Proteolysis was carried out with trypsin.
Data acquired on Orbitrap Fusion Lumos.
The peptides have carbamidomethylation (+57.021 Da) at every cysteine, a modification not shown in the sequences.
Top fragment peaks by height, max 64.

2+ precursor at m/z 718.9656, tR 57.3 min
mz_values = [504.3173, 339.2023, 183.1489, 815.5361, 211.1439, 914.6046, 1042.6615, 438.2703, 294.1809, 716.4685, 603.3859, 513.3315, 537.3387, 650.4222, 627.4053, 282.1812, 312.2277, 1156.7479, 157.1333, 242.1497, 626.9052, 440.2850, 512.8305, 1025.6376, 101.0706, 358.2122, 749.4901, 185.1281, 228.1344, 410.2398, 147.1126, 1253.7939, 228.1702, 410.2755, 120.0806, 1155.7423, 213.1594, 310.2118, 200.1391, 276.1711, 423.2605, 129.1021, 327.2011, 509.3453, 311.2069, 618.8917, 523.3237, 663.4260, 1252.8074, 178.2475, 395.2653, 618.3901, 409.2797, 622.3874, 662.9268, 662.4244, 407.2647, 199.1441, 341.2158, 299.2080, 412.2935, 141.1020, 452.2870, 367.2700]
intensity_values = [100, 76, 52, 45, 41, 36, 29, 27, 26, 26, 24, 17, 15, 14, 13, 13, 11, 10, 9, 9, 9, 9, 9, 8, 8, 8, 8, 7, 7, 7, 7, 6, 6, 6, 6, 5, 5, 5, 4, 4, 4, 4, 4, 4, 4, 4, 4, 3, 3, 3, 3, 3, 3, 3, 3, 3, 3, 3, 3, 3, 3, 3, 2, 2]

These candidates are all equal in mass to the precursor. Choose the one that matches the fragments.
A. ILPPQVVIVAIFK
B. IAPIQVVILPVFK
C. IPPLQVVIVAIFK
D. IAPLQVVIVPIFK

It is D, IAPLQVVIVPIFK. Matched b and y ions: 5 for A, 16 for B, 6 for C and 18 for D.

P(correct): 99%
Peak identities: y1 147.1126; y2 294.1809; y3 407.2647; y4 504.3173; y5 603.3859; y6 716.4685; y7 815.5361; y8 914.6046; y9 1042.6615; y10 1155.7423; y11 1252.8074; y11(2+) 626.9052; y12(2+) 662.4244; b2 185.1281; b3 282.1812; b4 395.2653; b5 523.3237; b6 622.3874; y1-H2O 129.1021; y2-H2O 276.1711; y9-NH3 1025.6376; y11-NH3(2+) 618.3901; a2 157.1333; a4 367.2700; internal-PL-CO 183.1489; internal-VV 199.1441; internal-QV-CO 200.1391; internal-PL 211.1439; internal-VI 213.1594; internal-QV 228.1344; internal-LQ 242.1497; internal-IVP 310.2118; internal-VVI 312.2277; internal-QVV 327.2011; internal-PLQ 339.2023; internal-LQV 341.2158; internal-PIF 358.2122; internal-VIVP 409.2797; internal-APLQ 410.2398; internal-PLQV 438.2703; internal-LQVV 440.2850; internal-PLQVV 537.3387; internal-PLQVVI 650.4222; imm Q 101.0706; imm F 120.0806; y11-NH3(2+) isotope 618.8917; y11(2+) isotope 627.4053; y12(2+) isotope 662.9268; y12(2+) 2nd isotope 663.4260